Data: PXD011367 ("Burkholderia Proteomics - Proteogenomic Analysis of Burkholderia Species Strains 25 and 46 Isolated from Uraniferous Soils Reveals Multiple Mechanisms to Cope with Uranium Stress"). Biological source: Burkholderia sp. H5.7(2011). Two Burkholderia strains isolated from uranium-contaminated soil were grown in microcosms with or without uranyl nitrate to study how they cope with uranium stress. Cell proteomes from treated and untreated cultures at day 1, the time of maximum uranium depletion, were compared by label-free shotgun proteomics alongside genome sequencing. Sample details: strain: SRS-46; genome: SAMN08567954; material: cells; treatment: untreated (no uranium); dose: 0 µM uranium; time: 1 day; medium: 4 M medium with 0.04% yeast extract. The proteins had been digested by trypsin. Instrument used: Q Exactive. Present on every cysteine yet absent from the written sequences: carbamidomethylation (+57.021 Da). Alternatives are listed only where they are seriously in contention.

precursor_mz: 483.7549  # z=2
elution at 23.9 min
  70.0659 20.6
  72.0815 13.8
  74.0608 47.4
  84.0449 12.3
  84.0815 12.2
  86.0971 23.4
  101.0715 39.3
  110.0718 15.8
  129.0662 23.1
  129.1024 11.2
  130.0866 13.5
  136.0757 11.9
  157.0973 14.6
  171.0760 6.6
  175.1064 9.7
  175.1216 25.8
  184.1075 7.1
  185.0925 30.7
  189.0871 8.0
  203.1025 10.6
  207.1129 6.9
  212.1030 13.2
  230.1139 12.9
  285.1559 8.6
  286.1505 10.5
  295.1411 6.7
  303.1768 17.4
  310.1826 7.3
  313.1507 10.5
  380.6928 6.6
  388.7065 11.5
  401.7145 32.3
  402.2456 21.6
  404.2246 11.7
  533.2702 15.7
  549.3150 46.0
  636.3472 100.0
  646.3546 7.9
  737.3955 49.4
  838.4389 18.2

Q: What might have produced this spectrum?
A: {"GATTSFVQR": 0.99}

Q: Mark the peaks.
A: 72.0815 -> immonium V | 74.0608 -> immonium T | 84.0449 -> immonium Q-NH3 | 101.0715 -> a2 | 129.0662 -> b2 | 171.0760 -> int(TS-H2O) | 175.1064 -> int(TT-CO) | 175.1216 -> y1 | 185.0925 -> int(TT-H2O) | 189.0871 -> int(TS) | 203.1025 -> int(TT) | 212.1030 -> b3-H2O | 230.1139 -> b3 | 286.1505 -> y2-NH3 | 303.1768 -> y2 | 313.1507 -> b4-H2O | 402.2456 -> y3 | 549.3150 -> y4 | 636.3472 -> y5 | 737.3955 -> y6 | 838.4389 -> y7

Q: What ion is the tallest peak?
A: Identity of m/z 636.3472: y5 - the last 5 residues (SFVQR), charge 1+.

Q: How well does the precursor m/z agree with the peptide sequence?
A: The mass error is +2.3 ppm, as the calculated m/z is 483.7538.

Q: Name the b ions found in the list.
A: b2 and b3.